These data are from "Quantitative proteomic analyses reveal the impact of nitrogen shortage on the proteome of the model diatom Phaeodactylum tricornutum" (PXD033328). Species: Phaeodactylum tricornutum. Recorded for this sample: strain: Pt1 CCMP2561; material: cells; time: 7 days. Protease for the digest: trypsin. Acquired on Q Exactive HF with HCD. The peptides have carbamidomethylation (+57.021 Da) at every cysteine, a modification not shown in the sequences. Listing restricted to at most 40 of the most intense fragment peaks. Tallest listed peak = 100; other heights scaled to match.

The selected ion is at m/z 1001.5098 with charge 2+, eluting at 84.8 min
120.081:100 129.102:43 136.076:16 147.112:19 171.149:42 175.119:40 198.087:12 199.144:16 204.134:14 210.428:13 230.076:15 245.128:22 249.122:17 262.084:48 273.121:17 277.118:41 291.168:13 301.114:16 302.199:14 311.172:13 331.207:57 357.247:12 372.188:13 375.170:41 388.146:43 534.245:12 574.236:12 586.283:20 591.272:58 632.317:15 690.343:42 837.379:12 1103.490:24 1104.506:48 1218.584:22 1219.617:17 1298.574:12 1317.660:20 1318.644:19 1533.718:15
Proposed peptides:
  VVSGQDVVSAIEQVGNESGK, probability 0.99
Calculated mass: 2001.0015 Da; Mass error: +1.8 ppm; Matched intensity: 39%; Cleavages seen: 10 of 19; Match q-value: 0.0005; Measured neutral mass: 2001.005 Da
What each peak is: 129.102 [y1-H2O]; 147.112 [y1]; 171.149 [a2]; 199.144 [b2]; 204.134 [y2]; 273.121 [int. SGQ]; 291.168 [y3]; 301.114 [int. GQD]; 372.188 [int. VSGQ]; 388.146 [int. SGQD]; 534.245 [y5]; 586.283 [b6]; 591.272 [y6]; 690.343 [y7]; 1218.584 [y12]; 1317.660 [y13]